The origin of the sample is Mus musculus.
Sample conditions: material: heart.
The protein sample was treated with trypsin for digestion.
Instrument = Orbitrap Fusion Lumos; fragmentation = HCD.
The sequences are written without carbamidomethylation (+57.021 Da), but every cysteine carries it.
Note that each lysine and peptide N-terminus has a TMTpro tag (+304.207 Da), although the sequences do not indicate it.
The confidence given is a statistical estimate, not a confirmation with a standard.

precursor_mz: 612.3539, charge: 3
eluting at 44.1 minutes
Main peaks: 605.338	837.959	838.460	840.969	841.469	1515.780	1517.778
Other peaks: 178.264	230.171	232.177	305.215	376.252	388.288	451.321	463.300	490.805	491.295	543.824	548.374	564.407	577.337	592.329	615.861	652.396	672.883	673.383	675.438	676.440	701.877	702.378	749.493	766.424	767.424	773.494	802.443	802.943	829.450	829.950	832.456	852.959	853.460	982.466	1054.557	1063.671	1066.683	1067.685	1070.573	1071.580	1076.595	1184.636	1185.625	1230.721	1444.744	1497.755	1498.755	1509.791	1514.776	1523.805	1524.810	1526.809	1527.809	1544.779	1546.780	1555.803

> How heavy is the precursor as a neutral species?
1834.040 Da = 3 × (m/z − 1.00728).

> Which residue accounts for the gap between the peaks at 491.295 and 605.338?
The gap equals 114.043 and corresponds to asparagine (N), which has a residue mass of 114.043.

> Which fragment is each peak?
{"whole tag": 305.215, "y1": 451.321, "a1": 463.300, "b1": 491.295, "a2": 577.337, "b7 2+": 592.329, "b2": 605.338, "y9 2+": 615.861, "y4": 652.396, "y10 2+": 672.883, "y10 2+ M+1": 673.383, "y5": 767.424, "y9": 1230.721}

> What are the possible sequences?
WNPPLRDGGSK - 0.99

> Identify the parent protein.
Titin (Ttn, A2ASS6), residues 29664 to 29674.

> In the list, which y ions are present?
y1, y4, y5, y9 and y10.

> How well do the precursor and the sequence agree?
The m/z should be 612.3522 in theory, so the error is +2.8 ppm.

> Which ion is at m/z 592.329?
The peak at m/z 592.329 comes from b7 2+, that is, the first 7 residues (WNPPLRD), charge 2+.